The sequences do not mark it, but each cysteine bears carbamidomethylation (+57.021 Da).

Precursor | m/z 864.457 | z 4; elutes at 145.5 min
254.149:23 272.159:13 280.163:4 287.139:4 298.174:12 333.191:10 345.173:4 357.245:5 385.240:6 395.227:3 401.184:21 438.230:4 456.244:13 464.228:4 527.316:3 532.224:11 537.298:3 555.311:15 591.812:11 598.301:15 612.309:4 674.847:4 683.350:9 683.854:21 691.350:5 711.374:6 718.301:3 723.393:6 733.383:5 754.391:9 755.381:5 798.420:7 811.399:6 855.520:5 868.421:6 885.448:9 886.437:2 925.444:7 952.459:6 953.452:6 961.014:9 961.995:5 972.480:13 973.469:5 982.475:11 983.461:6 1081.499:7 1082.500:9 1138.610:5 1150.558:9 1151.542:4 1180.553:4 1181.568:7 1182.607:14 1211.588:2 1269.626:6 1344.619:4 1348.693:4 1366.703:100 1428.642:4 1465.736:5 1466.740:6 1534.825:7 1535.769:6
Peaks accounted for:
* 254.149 = b3-H2O
* 272.159 = b3
* 280.163 = PLS-H2O internal
* 298.174 = PLS internal
* 345.173 = SSAV internal
* 357.245 = a4
* 385.240 = b4
* 395.227 = PSPL internal
* 456.244 = y14+++
* 555.311 = PLSSAV internal
* 591.812 = y12++
* 598.301 = y6
* 612.309 = PKPGTM internal
* 674.847 = b16-H2O++
* 683.854 = b16++
* 711.374 = y7
* 723.393 = b17-H2O++
* 733.383 = y15++
* 798.420 = y8
* 868.421 = y9-NH3
* 885.448 = y9
* 961.014 = y20++
* 972.480 = y10
* 1138.610 = b12
* 1150.558 = y26-NH3++
* 1182.607 = y12
* 1269.626 = y13
* 1348.693 = b16-H2O
* 1366.703 = b16
* 1534.825 = b18
* 1535.769 = y34++
What it could be:
* ASLLPKPGTMAAGGGGPAPLSSAVPSPLSSSLGTAGHR (confidence 0.90)
Modified residues: none | Chemical formula: C149H248N44O48S | Calculated monoisotopic mass: 3453.8038 Da | Order taken from the database: A1-L3, P5-A12, P17-A18, P19-A23, P27-L28, G33-R38

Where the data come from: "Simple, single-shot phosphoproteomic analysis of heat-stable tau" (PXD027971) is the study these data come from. Organisms in this study: Macaca mulatta and Rattus norvegicus. Conditions of this sample: material: dorsolateral prefrontal cortex; time: 25.3 years of age; age group: aged; extract: heat-stable fraction, total lysate (unenriched). Digestion of the proteins employed trypsin. The instrument was Q Exactive.